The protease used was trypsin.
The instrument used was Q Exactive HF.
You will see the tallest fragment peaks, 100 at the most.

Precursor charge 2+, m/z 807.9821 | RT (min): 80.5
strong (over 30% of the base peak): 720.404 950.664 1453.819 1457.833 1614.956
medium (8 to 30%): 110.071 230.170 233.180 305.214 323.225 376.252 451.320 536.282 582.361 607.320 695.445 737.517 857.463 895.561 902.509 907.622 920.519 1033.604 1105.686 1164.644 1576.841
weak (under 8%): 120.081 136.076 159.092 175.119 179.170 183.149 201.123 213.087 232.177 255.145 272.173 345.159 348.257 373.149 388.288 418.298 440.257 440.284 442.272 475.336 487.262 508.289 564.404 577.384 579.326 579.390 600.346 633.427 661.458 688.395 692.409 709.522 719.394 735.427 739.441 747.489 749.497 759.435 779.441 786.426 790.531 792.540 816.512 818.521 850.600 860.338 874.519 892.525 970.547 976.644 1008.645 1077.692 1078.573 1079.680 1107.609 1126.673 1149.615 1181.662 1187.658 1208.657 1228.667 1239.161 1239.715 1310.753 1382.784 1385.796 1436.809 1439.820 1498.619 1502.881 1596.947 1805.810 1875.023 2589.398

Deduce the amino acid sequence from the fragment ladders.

The 2+ precursor at m/z 807.9821 corresponds to a neutral mass of 1613.950 Da.

y series, read from the C-terminus, starting from water plus a proton (19.018):
y1 451.320: +432.302 = K(+304.21)
y2 582.361: +131.041 = M
y3 695.445: +113.084 = L/I
y5 895.561: +200.116 = a gap that may be L/I + S, or T + V (this step gives no order)
y6 1008.645: +113.084 = L/I
y7 1079.680: +71.035 = A
y8 1239.715: +160.035 = C(+57.02)
MH+ minus the last y ion: 375.24 = A with the terminal +304.21

Take a proton (1.007) as the start and read the b series from the N-terminus:
b1 376.252: +375.245 = A with the terminal +304.21
b2 536.282: +160.030 = C(+57.02)
b3 607.320: +71.038 = A
b4 720.404: +113.084 = L/I
b6 920.519: +200.115 = a gap that may be L/I + S, or T + V (this step gives no order)
b7 1033.604: +113.085 = L/I
b8 1164.644: +131.040 = M
Delta mass, final b ion to full peptide (MH+ minus water): 432.30 = K(+304.21)

Sequence with mass gaps: (+304.21)-AC(+57.02)AL[200.115]LMK(+304.21). Any L could be I.

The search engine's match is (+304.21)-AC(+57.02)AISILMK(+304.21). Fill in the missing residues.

200.115: SI, 200.116 by calculation
Its calculated mass is 1613.949 Da, and the precursor gives 1613.950.

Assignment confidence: 99%
Identified fragments: 305.214 [cleaved tag], 345.159 [int C(+57.02)AI], 348.257 [a1], 376.252 [b1], 451.320 [y1], 508.289 [a2], 536.282 [b2], 579.326 [a3], 582.361 [y2], 607.320 [b3], 692.409 [a4], 695.445 [y3], 720.404 [b4], 892.525 [a6], 895.561 [y5], 902.509 [b6-H2O], 920.519 [b6], 1008.645 [y6], 1033.604 [b7], 1079.680 [y7], 1164.644 [b8], 1239.715 [y8], 1614.956 [precursor]